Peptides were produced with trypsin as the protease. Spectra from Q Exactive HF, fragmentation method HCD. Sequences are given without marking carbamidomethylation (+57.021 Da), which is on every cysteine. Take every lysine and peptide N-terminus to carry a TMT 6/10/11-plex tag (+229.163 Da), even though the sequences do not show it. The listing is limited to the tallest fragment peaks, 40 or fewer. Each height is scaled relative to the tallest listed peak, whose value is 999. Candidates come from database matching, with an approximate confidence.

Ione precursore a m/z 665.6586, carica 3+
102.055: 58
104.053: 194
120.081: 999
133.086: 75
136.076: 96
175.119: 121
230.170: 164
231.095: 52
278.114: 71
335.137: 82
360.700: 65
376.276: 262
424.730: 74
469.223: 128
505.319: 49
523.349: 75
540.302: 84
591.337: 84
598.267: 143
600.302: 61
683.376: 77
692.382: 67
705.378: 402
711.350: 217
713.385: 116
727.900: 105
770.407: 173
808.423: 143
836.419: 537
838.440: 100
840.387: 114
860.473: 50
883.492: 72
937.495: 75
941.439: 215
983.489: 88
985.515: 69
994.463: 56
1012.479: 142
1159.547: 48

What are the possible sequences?
FVDGGMFATELEYMR, probability 99%

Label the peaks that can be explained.
y1: 175.119
y3: 469.223
y4: 598.267
y5: 711.350
y6: 840.387
y7: 941.439
y8: 1012.479
y9: 1159.547
b3: 591.337
b5: 705.378
b6: 836.419
b7: 983.489
y8-H2O: 994.463
a6: 808.423
E immonium: 102.055
M immonium: 104.053
F immonium: 120.081
Y immonium: 136.076
whole tag: 230.170

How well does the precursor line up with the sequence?
The theoretical m/z is 665.6566, which gives an error of +3.0 ppm.

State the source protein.
Phosphoinositide 3-kinase regulatory subunit 4 (Pik3r4, P0C0R5), residues 202 to 216.

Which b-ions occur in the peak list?
b3, b5, b6 and b7.

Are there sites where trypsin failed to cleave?
None.